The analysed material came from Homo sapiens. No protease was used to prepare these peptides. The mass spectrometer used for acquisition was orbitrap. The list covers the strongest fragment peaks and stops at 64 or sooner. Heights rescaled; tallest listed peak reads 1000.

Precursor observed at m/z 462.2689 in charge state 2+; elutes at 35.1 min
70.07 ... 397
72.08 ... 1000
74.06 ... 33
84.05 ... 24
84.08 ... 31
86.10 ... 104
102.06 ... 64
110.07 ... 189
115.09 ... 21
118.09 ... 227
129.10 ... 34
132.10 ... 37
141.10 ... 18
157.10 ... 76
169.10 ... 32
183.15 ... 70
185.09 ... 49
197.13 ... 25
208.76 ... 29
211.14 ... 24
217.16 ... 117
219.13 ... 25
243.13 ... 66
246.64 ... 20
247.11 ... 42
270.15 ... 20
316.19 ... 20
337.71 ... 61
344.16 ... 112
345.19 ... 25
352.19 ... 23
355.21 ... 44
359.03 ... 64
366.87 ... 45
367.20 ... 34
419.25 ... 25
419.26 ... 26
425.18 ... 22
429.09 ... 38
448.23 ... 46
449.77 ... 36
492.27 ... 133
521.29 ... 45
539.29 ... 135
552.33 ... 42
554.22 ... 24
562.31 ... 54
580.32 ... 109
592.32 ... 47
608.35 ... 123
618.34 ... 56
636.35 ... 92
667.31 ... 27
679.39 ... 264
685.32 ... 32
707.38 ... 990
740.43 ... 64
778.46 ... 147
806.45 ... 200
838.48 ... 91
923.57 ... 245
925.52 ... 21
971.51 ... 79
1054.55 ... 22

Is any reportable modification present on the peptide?
No, none.

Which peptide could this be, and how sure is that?
SPRPTPAVV
Reliability: 99%

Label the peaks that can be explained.
118.09 = y(1), 217.16 = y(2), 185.09 = b(2), 539.29 = b(5), 270.15 = b(5)^2+, 636.35 = b(6), 707.38 = b(7), 806.45 = b(8), 521.29 = b(5)-H2O, 618.34 = b(6)-H2O, 345.19 = b(7)-H2O^2+, 157.10 = a(2), 608.35 = a(6), 679.39 = a(7), 778.46 = a(8), 141.10 = int. PA-CO, 169.10 = int. PA, 355.21 = int. RPT, 367.20 = int. PTPA, 70.07 = P immonium, 72.08 = V immonium, 74.06 = T immonium